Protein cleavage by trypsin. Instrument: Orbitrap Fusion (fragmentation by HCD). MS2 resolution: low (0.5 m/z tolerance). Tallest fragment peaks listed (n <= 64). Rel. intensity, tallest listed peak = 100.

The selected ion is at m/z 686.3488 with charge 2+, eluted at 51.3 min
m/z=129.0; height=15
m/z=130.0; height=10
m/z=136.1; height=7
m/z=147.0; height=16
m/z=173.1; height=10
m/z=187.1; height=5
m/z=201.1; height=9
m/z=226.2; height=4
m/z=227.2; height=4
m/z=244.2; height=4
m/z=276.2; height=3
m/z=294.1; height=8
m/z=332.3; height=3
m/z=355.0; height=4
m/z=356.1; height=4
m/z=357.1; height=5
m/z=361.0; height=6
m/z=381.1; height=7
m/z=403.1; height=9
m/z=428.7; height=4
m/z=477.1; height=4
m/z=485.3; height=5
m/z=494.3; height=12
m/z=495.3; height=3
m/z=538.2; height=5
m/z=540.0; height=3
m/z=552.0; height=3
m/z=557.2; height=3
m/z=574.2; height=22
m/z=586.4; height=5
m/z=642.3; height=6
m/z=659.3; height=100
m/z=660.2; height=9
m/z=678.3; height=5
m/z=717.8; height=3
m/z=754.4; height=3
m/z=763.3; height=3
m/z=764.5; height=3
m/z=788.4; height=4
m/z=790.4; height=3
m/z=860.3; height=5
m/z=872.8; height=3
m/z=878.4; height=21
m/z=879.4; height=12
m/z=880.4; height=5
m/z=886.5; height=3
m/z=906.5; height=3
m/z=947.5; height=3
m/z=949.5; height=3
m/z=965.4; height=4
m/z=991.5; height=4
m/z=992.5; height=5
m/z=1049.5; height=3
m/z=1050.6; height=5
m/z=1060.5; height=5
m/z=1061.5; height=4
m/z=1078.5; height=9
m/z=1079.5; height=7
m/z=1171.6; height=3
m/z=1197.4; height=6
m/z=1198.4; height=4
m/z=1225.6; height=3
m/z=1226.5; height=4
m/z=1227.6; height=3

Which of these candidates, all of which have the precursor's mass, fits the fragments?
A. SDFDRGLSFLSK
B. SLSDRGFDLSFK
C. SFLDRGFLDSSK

B; SLSDRGFDLSFK.

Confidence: firm, 99%
What each peak is:
  147.0 y1 +K
  294.1 y2 +F
  381.1 y3 +S
  494.3 y4 +L
  485.3 y8²⁺
  1171.6 y10 +SD
  586.4 y10²⁺
  201.1 b2 +SL
  403.1 b4 +SD
  763.3 b7 +RGF
  878.4 b8 +D
  991.5 b9 +L
  1078.5 b10 +S
  1225.6 b11 +F
  129.0 y1-H2O
  276.2 y2-H2O
  1060.5 b10-H2O
  173.1 a2
  495.3 y4 13C
  879.4 b8 13C
  1079.5 b10 13C